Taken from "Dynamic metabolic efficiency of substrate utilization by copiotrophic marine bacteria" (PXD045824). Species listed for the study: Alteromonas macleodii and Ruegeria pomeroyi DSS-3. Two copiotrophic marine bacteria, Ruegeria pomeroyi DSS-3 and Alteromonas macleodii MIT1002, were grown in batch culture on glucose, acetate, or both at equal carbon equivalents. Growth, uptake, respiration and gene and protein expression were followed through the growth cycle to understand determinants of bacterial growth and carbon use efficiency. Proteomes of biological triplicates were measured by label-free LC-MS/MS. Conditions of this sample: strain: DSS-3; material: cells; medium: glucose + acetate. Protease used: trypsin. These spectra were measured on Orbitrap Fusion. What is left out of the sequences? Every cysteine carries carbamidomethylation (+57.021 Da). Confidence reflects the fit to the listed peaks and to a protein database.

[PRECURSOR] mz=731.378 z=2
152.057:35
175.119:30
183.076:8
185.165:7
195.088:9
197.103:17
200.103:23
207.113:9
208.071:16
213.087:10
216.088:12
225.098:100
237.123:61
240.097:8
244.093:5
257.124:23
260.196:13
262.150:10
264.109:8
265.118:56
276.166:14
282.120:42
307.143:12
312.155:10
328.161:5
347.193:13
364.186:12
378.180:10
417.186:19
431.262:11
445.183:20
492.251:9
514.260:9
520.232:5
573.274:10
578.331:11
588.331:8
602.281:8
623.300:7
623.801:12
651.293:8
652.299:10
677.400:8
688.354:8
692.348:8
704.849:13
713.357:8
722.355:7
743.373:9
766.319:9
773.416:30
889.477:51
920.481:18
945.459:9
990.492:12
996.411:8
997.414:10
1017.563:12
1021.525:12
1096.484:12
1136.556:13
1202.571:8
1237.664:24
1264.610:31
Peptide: SHGYKPDVFGNIK
Confidence: very strong
Next best: nothing close
Mods: none
Theoretical neutral mass: 1460.7412 Da
Share of listed intensity explained: 35%
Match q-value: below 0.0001
From protein: Membrane protein insertase YidC (yidC, Q5LW11)
Protein positions: 585-597
Residues the ladder does not order: S1-H2, P6-D7, G10-N11, I12-K13
Labelled peaks:
152.057:35 unassigned
175.119:30 unassigned
183.076:8 unassigned
185.165:7 unassigned
195.088:9 unassigned
197.103:17 a2
200.103:23 unassigned
207.113:9 unassigned
208.071:16 unassigned
213.087:10 unassigned
216.088:12 unassigned
225.098:100 b2
237.123:61 unassigned
240.097:8 unassigned
244.093:5 unassigned
257.124:23 unassigned
260.196:13 y2
262.150:10 unassigned
264.109:8 b3-H2O
265.118:56 unassigned
276.166:14 unassigned
282.120:42 b3
307.143:12 unassigned
312.155:10 internal PDV
328.161:5 unassigned
347.193:13 unassigned
364.186:12 unassigned
378.180:10 unassigned
417.186:19 a4
431.262:11 y4
445.183:20 b4
492.251:9 unassigned
514.260:9 unassigned
520.232:5 unassigned
573.274:10 b5
578.331:11 y5
588.331:8 unassigned
602.281:8 unassigned
623.300:7 unassigned
623.801:12 unassigned
651.293:8 unassigned
652.299:10 unassigned
677.400:8 y6
688.354:8 unassigned
692.348:8 unassigned
704.849:13 unassigned
713.357:8 unassigned
722.355:7 unassigned
743.373:9 unassigned
766.319:9 unassigned
773.416:30 unassigned
889.477:51 y8
920.481:18 unassigned
945.459:9 unassigned
990.492:12 unassigned
996.411:8 unassigned
997.414:10 unassigned
1017.563:12 y9
1021.525:12 unassigned
1096.484:12 unassigned
1136.556:13 unassigned
1202.571:8 b11
1237.664:24 y11
1264.610:31 unassigned
Likely co-fragmented peptide: AQGADTFGGAAAVAEK, charge 2, m/z 732.36; its peaks: b2 200.103 | b3 257.124 | b4 328.161 | y3 347.193 | y6 588.331 | y9 773.416 | y10 920.481 | y11 1021.525 | y12 1136.556 | y14 1264.610